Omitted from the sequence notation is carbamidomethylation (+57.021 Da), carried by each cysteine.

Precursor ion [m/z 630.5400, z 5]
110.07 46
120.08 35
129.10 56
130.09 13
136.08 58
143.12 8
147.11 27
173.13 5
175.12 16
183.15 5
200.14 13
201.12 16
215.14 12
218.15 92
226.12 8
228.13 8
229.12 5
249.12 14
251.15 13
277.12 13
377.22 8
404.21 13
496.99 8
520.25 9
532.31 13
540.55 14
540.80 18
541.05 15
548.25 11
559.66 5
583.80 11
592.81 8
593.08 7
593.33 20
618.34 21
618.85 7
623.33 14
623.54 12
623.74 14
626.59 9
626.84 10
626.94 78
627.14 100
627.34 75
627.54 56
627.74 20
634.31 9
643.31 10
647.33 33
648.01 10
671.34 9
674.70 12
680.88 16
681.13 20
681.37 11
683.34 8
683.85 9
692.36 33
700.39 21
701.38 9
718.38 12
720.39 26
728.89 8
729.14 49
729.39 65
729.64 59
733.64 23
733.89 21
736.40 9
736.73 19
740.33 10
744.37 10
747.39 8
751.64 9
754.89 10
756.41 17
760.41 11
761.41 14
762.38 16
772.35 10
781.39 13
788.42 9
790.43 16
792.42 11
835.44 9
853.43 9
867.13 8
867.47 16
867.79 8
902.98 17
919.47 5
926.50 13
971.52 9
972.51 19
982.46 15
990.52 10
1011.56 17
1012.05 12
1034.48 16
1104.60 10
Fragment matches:
* 147.11 = y1 +K
* 218.15 = y2 +A
* 404.21 = y4 +AD
* 532.31 = y5 +K
* 647.33 = y6 +D
* 760.41 = y7 +L
* 671.34 = y12++
* 926.50 = y16++
* 1011.56 = y18++ +GI
* 674.70 = y18+++
* 720.39 = y19+++ +H
* 790.43 = y21+++ +PL
* 593.33 = y26^5
* 990.52 = b9
* 592.81 = b11++ +HG
* 129.10 = y1-H2O
* 130.09 = y1-NH3
* 200.14 = y2-H2O
* 201.12 = y2-NH3
* 548.25 = b5-H2O
* 762.38 = b7-H2O
* 972.51 = b9-H2O
* 583.80 = b11-H2O++
* 761.41 = b14-NH3++
* 1104.60 = b20-H2O++
* 626.94 = precursor-H2O^5
* 627.14 = precursor-NH3^5
* 110.07 = imm. H
* 120.08 = imm. F
* 136.08 = imm. Y
* 627.34 = precursor-NH3^5 13C
* 627.54 = precursor-NH3^5 13C2
* 627.74 = precursor-NH3^5 13C3
Putative peptide: Q(deam)GELHLTPLHGILQLRPSFSYLDKADAK
Conf.: 90%
Close rivals: none close
Modifications: deamidation on Q1
Elemental formula: C143H226N38O42
Theoretical neutral mass: 3147.6717 Da
Taxon: Homo sapiens

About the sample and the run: The sample was obtained from Homo sapiens. enzyme=trypsin. The method of fragmentation was HCD.